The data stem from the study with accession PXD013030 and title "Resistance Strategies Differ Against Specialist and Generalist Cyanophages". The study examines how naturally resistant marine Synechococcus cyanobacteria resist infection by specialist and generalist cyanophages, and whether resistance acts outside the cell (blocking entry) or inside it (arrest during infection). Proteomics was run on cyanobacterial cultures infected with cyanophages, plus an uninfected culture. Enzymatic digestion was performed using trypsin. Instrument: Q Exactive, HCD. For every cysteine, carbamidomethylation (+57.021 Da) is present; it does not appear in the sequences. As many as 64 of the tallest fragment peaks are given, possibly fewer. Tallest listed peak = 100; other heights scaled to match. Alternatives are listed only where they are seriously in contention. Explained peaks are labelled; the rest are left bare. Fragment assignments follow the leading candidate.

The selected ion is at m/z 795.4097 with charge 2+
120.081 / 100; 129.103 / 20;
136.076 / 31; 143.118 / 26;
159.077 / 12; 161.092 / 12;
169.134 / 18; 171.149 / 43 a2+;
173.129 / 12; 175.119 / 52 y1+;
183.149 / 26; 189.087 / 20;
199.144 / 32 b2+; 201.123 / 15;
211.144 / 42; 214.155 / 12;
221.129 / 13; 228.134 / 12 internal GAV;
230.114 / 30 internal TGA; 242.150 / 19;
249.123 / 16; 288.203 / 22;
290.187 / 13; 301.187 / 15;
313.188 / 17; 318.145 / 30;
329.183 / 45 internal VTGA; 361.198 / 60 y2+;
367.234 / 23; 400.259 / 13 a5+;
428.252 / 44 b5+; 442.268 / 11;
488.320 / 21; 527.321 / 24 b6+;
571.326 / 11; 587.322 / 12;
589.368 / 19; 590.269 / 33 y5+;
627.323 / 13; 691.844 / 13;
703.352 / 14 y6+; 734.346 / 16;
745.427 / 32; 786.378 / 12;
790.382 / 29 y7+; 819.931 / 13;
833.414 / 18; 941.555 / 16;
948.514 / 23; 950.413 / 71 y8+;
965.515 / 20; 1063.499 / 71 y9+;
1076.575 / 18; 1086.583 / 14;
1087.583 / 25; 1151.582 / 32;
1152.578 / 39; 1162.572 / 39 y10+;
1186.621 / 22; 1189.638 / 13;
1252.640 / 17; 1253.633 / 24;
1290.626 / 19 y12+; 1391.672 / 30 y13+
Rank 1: VVTGAVICSIGGDWR, secure
PTMs: only the fixed ones
Chemical formula: C69H112N20O21S
Error: +1.1 ppm
Bonds covered: 10 of 14
Neutral mass: 1588.805 Da
Order taken from the database: G4-A5, G11-D13